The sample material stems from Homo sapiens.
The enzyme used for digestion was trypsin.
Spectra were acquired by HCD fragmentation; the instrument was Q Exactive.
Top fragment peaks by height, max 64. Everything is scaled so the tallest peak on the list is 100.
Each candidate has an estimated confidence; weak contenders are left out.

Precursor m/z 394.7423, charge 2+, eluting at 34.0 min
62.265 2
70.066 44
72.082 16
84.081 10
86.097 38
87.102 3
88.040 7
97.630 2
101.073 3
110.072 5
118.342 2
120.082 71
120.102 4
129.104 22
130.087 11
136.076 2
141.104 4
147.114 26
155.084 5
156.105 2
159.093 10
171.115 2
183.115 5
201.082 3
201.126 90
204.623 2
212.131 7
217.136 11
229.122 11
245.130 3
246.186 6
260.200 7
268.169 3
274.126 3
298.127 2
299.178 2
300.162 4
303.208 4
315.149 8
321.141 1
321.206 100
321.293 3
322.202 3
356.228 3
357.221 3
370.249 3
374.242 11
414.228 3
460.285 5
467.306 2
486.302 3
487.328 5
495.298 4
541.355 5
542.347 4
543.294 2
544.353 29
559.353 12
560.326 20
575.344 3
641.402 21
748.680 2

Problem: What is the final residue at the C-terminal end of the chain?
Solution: Lysine, symbol K.

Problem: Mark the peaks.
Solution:
mz,ion
147.114,y1
246.186,y2
303.208,y3
374.242,y4
487.328,y5
544.353,y6
641.402,y7
321.206,y7^2
245.130,b2
543.294,b6
129.104,y1-18
130.087,y1-17
357.221,y4-17
217.136,a2
155.084,internal-PG
171.115,internal-GL
268.169,internal-PGL
495.298,internal-PGLAGV
70.066,immonium P
72.082,immonium V
84.081,immonium K-17
86.097,immonium L/I
120.082,immonium F
87.102,immonium L/I iso1

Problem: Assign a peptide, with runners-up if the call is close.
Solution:
  FPGLAGVK | secure, 99%

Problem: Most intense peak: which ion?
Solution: What appears at m/z 321.206 is y7^2, namely the last 7 residues (PGLAGVK), charge 2+.

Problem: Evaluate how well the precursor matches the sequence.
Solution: The theoretical m/z is 394.7369, which gives an error of +13.7 ppm.

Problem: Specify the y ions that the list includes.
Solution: y1, y2, y3, y4, y5, y6 and y7.

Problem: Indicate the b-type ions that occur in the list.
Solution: b2 and b6.